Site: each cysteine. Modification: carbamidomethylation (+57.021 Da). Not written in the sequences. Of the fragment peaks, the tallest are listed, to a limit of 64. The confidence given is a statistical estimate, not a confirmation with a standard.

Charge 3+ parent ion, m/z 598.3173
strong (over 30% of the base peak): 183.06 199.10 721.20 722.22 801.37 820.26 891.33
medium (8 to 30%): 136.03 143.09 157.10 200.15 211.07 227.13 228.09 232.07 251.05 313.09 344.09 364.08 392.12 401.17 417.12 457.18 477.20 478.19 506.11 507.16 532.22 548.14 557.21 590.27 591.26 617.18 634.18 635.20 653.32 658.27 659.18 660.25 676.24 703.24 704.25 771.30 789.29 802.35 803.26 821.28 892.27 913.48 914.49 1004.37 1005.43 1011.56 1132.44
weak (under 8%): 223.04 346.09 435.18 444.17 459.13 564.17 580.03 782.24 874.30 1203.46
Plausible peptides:
1. LISYLAQLAVSQNCGR [very strong, 99%]
PTMs: only the fixed ones | Monoisotopic mass: 1791.9302 Da | Mass error: -0.0 ppm | Bond coverage: 12 of 15 | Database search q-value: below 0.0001 | Protein match: GCN5-related N-acetyltransferase (Tery_4425, Q10WG1) | Position in protein: 112-127 | Protein's organism: Trichodesmium erythraeum
Annotation: 232.07 [y2 +GR]; 392.12 [y3 +C]; 506.11 [y4 +N]; 634.18 [y5 +Q]; 721.20 [y6 +S]; 820.26 [y7 +V]; 891.33 [y8 +A]; 1004.37 [y9 +L]; 1132.44 [y10 +Q]; 1203.46 [y11 +A]; 227.13 [b2 +LI]; 477.20 [b4 +SY]; 590.27 [b5 +L]; 789.29 [b7 +AQ]; 617.18 [y5-NH3]; 703.24 [y6-H2O]; 874.30 [y8-NH3]; 459.13 [b4-H2O]; 771.30 [b7-H2O]; 801.37 [b15-H2O^2+]; 199.10 [a2]; 136.03 [imm(Y)]; 507.16 [y4 13C]; 635.20 [y5 13C]; 722.22 [y6 13C]; 821.28 [y7 13C]; 892.27 [y8 13C]; 1005.43 [y9 13C]

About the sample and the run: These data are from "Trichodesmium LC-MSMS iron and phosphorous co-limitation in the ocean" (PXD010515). This one is from Trichodesmium erythraeum IMS101. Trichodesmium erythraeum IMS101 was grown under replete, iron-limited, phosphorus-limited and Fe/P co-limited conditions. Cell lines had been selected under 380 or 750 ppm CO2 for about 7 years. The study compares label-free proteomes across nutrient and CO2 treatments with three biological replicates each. The sample: strain: IMS101. The protease used was trypsin. Acquired on Orbitrap Fusion. Expect fragment mass errors of up to 0.5 m/z.